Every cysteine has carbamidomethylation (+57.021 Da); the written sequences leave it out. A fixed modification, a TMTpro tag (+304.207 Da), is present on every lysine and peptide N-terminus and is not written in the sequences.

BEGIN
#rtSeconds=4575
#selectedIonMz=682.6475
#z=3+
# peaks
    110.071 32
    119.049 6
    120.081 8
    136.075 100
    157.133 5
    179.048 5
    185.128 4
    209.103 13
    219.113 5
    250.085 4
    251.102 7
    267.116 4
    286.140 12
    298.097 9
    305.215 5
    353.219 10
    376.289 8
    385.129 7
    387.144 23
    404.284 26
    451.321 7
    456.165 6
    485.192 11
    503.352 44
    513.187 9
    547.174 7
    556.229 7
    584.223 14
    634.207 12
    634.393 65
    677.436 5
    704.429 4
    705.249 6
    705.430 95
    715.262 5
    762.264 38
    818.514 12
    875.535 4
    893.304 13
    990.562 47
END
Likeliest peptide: VVMALGDYMGASCHAC
Conf.: 99%
Modifications: only the fixed ones | Chemical formula: C79[13C]7H137N21[15N]2O26S4 | Explained intensity: 86% | Bond coverage: 15 of 15 | Observed mass: 2044.921 Da | Specificity: one end was not made by the enzyme | Order not fixed by the main ion series: none
Annotated peaks: 179.05 [y1 +C] | 250.09 [y2 +A] | 387.14 [y3 +H] | 547.17 [y4 +C] | 634.21 [y5 +S] | 705.25 [y6 +A] | 762.26 [y7 +G] | 893.30 [y8 +M] | 404.28 [b1 +V] | 503.35 [b2 +V] | 634.39 [b3 +M] | 705.43 [b4 +A] | 818.51 [b5 +L] | 875.54 [b6 +G] | 990.56 [b7 +D] | 376.29 [a1] | 677.44 [a4] | 157.13 [internal AL-CO] | 185.13 [internal AL] | 209.10 [internal HA] | 286.14 [internal LGD] | 298.10 [internal CH] | 385.13 [internal SCH] | 456.17 [internal ASCH] | 110.07 [immonium H] | 136.08 [immonium Y] | 305.22 [whole tag]

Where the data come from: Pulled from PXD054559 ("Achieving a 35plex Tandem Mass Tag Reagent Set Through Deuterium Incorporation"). The sample was sourced from Homo sapiens. Experimental condition: material: cells. Digestion of the proteins employed trypsin. Fragmentation mode: HCD.